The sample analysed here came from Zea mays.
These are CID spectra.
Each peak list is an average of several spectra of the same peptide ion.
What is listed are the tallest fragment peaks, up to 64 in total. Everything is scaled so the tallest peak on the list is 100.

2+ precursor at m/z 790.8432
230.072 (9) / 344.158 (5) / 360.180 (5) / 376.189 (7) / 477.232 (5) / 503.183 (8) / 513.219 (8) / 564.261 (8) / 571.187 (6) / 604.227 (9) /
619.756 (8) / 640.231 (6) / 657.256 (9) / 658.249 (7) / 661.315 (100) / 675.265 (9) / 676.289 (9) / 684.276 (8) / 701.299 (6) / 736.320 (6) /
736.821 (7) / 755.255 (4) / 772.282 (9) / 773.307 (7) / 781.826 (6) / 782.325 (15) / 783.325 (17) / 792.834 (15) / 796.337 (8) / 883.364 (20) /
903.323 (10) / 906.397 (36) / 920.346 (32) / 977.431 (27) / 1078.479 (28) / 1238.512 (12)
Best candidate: DNLC(+57.02)TANMPSTGGSR (confidence 0.99)
Modified residues: carbamidomethylation on C4
Elemental formula: C60H101N21O25S2
Monoisotopic mass: 1579.6719 Da
Backbone bonds with an ion: 9 of 14
Source protein: Glutamyl-tRNA(Gln) amidotransferase subunit A, chloroplastic/mitochondrial (GATA, B6U151)
Protein positions: 122-136
Residues the ladder does not order: D1-N2, N7-M8, G12-R15
Fragment annotation: y4 376.189, y5 477.232, y6 564.261, y7 661.315, y9 906.397, y10 977.431, y11 1078.479, y12 1238.512, y12++ 619.756, y13++ 676.289, b2 230.072, b4 503.183, b5 604.227, b6 675.265, b8 920.346, b6-H2O 657.256, b6-NH3 658.249, b7-NH3 772.282, b8-NH3 903.323, precursor-H2O++ 781.826, precursor-NH3++ 782.325